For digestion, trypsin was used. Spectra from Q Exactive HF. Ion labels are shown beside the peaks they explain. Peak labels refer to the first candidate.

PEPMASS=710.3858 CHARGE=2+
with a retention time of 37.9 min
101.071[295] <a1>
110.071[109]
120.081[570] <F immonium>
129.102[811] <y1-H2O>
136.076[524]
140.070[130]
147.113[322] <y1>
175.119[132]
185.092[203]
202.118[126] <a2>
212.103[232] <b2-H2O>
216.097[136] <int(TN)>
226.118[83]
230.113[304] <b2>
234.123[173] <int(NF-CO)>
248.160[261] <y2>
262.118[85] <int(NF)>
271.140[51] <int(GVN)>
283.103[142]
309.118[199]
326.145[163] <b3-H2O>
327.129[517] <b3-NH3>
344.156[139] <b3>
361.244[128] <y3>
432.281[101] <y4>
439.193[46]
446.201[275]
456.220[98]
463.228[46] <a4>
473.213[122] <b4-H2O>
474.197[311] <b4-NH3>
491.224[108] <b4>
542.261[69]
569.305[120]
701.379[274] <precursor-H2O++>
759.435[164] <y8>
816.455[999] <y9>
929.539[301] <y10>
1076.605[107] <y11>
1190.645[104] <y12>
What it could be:
1) QTNFIGGGVNAITK: firm, 99%
Mods: none
Share of listed intensity explained: 77%
Cleavages seen: 9 of 13
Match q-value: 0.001
Measured neutral mass: 1418.757 Da